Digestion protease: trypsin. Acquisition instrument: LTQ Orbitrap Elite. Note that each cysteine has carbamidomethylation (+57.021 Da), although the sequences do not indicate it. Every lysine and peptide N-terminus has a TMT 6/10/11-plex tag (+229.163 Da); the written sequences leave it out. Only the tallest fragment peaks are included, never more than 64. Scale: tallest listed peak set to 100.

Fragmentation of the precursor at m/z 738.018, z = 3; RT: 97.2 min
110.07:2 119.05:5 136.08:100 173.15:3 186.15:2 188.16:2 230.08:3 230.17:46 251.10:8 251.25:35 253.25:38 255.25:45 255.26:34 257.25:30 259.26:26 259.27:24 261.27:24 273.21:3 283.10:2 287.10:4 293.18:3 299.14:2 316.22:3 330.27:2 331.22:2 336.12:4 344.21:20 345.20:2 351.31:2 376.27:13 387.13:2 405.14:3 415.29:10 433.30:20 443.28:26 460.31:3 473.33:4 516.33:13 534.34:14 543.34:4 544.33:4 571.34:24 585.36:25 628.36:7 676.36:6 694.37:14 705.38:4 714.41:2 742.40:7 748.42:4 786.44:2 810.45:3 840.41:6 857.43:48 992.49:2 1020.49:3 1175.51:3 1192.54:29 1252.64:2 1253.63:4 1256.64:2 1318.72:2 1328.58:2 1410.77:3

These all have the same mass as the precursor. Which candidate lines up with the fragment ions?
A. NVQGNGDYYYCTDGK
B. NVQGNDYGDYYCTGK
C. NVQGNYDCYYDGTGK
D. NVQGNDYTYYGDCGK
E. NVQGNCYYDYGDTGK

It's B: NVQGNDYGDYYCTGK. Matched b and y ions by option: 7 for A, 12 for B, 10 for C, 10 for D and 8 for E.

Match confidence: 99%
Peak labels:
136.08  Imm-Y
230.08  int ND
230.17  whole tag
287.10  int GND
316.22  a1
336.12  int DYG
344.21  b1
376.27  y1
415.29  a2
433.30  y2
443.28  b2
516.33  y3-18
534.34  y3
543.34  a3
571.34  b3
628.36  b4
676.36  y4-18
694.37  y4
714.41  a5
742.40  b5
840.41  b6-17
857.43  b6
1020.49  b7
1175.51  b9-17
1192.54  b9